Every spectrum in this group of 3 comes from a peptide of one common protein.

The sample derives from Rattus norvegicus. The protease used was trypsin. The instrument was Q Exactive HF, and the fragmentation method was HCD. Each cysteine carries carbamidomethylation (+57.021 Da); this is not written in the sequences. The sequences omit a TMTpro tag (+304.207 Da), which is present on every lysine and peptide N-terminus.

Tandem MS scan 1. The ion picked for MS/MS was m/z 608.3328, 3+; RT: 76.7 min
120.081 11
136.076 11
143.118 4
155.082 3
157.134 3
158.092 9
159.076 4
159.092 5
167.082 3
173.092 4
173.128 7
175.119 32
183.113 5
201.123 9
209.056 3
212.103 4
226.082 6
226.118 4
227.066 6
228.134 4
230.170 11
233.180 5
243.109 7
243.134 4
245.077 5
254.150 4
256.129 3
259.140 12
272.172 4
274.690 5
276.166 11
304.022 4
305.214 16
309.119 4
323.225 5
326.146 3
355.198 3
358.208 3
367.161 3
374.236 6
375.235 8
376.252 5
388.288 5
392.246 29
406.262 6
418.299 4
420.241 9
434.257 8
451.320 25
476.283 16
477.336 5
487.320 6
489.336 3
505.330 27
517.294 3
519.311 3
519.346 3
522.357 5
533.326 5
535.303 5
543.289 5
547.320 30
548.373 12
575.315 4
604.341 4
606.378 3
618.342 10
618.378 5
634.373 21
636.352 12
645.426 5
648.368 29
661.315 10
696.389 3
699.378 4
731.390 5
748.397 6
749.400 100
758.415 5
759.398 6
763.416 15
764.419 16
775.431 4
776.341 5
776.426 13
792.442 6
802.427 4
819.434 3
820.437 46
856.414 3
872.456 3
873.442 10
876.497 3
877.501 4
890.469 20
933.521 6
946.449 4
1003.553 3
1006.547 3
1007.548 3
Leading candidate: SLEDALNQTATVTR (confidence 99%)
Annotation: 749.400: b4, 820.437: b5, 175.119: y1, 547.320: y5, 648.368: y6, 392.246: b1, 505.330: b2, 634.373: b3, 890.469: y8, 476.283: y4, 305.214: cleaved tag, 776.426: y7, 259.140: y2-NH3, 276.166: y2, 873.442: y8-NH3, 158.092: y1-NH3, 201.123: internal TV, 375.235: y3, 173.128: internal TV-CO, 243.109: internal NQ, 487.320: b2-H2O, 759.398: y7-NH3, 227.066: internal ED-H2O, 792.442: a5, 933.521: b6, 731.390: b4-H2O, 758.415: y7-H2O, 245.077: internal ED, 183.113: internal TV-H2O, 477.336: a2, 173.092: internal TA, 228.134: internal LN, 243.134: internal LE, 802.427: b5-H2O, 358.208: y3-NH3, 872.456: y8-H2O, 606.378: a3, 155.082: internal TA-H2O, 1003.553: y9

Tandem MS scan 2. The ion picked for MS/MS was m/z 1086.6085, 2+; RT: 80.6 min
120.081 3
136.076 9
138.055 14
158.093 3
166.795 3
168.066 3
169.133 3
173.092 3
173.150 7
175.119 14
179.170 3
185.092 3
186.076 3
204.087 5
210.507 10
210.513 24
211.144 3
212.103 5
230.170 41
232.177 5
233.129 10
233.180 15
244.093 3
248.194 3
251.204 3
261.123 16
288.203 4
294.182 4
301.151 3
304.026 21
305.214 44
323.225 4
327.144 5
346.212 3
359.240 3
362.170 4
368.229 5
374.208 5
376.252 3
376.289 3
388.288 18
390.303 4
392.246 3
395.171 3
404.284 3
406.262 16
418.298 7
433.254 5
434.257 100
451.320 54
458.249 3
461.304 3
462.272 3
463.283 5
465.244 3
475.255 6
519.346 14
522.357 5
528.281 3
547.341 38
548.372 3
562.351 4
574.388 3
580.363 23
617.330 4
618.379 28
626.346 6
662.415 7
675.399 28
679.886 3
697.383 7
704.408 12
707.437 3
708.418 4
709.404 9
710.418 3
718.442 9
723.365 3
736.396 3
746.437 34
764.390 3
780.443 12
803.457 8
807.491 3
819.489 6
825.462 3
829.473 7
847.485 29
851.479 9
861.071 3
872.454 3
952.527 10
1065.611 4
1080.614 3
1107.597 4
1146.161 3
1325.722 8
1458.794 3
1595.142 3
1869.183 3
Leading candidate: EIAGATPYITAAEEK (confidence 99%)
Annotation: 434.257: b1, 451.320: y1, 305.214: cleaved tag, 547.341: b2, 746.437: b5, 847.485: b6, 675.399: b4, 618.379: b3, 580.363: y2, 261.123: internal PY, 406.262: a1, 519.346: a2, 780.443: y4, 952.527: y6, 233.129: internal PY-CO, 709.404: y3, 718.442: a5, 136.076: imm. Y, 851.479: y5, 1325.722: y9, 829.473: b6-H2O, 475.255: internal TPYI, 819.489: a6, 374.208: internal PYI, 562.351: y2-H2O, 617.330: internal PYITAA, 1065.611: y7, 1107.597: b8, 362.170: internal TPY, 173.092: internal AT, 301.151: internal AGAT

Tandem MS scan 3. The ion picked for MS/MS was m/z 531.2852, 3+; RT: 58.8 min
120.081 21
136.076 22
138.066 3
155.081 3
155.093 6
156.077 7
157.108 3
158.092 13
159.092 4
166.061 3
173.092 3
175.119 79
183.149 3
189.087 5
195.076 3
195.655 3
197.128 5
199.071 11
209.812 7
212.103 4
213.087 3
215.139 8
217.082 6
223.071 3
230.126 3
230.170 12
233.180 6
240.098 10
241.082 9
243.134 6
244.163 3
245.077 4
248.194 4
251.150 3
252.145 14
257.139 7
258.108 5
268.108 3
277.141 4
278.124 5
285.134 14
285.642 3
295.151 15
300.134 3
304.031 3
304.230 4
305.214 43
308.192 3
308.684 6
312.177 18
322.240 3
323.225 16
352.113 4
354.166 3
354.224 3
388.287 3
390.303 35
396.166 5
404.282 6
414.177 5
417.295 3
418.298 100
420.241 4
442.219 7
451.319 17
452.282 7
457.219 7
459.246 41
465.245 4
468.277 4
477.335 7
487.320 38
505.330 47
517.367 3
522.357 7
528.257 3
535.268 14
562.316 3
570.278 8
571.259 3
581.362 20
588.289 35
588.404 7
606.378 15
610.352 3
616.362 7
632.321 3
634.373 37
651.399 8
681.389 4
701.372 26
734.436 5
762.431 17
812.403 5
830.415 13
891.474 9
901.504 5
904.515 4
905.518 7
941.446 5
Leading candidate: LSEQELEFHR (confidence 99%)
Annotation: 418.298: b1, 175.119: y1, 505.330: b2, 305.214: cleaved tag, 459.246: y3, 487.320: b2-H2O, 634.373: b3, 588.289: y4, 390.303: a1, 701.372: y5, 120.081: imm. F, 312.177: y2, 762.431: b4, 606.378: a3, 295.151: y2-NH3, 285.134: internal FH, 158.092: y1-NH3, 830.415: y6, 199.071: internal SE-H2O, 240.098: internal EQ-H2O, 891.474: b5, 215.139: internal EL-CO, 570.278: y4-H2O, 257.139: internal FH-CO, 442.219: y3-NH3, 616.362: b3-H2O, 477.335: a2, 217.082: internal SE, 243.134: internal EL, 414.177: internal EFH, 258.108: internal EQ, 396.166: internal EFH-H2O, 941.446: y7-NH3, 189.087: internal SE-CO, 812.403: y6-H2O, 734.436: a4, 157.108: y1-H2O, 285.642: y4-H2O++, 230.126: y3++, 571.259: y4-NH3

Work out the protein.
MICOS complex subunit Mic60 (Immt, Q3KR86).

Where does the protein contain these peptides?
SLEDALNQTATVTR (175-188), EIAGATPYITAAEEK (268-282), LSEQELEFHR (469-478).

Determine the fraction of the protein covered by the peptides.
Covered residues: 39/609 (6%).